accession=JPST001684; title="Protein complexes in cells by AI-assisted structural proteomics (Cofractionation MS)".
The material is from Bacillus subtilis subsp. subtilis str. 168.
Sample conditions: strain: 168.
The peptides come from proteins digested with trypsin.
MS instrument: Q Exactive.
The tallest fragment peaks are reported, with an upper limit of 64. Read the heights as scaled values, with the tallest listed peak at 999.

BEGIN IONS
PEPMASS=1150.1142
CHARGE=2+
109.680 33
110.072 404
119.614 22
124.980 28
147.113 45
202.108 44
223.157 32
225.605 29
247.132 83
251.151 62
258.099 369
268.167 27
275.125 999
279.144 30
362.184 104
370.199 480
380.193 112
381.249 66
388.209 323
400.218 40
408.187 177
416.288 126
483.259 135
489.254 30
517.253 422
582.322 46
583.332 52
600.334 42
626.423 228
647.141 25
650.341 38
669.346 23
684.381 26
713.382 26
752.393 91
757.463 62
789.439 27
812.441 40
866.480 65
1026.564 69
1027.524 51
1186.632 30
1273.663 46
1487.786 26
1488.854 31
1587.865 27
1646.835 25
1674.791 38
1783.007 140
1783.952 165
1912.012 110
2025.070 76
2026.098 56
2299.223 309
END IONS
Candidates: {"HHIEPVVTISHYEMPLGLVK": 0.99}
Mods: none
Chemical formula: C106H167N27O28S
Mass error: -2.4 ppm
Explained intensity: 72%
Bonds covered: 12 of 19
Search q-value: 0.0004
Protein match: Aryl-phospho-beta-D-glucosidase BglH (bglH, P40740)
Species: Bacillus subtilis
Neutral mass: 2298.214 Da
Order not fixed by the main ion series: P5-V6, T8-I9, H11-E13, P15-L16, G17-L18
Annotated peaks:
275.125  b2
370.199  b3-H2O
517.253  b4
110.072  imm. H
388.209  b3
2299.223  precursor
626.423  y6
1783.007  y16
416.288  y4
380.193  int. HIE
1912.012  y17
362.184  int. HIE-H2O
247.132  a2
1026.564  b9
381.249  int. PLGL
757.463  y7
251.151  int. HI
1027.524  b18²⁺
1273.663  y11
147.113  y1
812.441  b7
223.157  int. HI-CO
1186.632  y10
489.254  a4
268.167  int. PLG
1487.786  y13
713.382  b6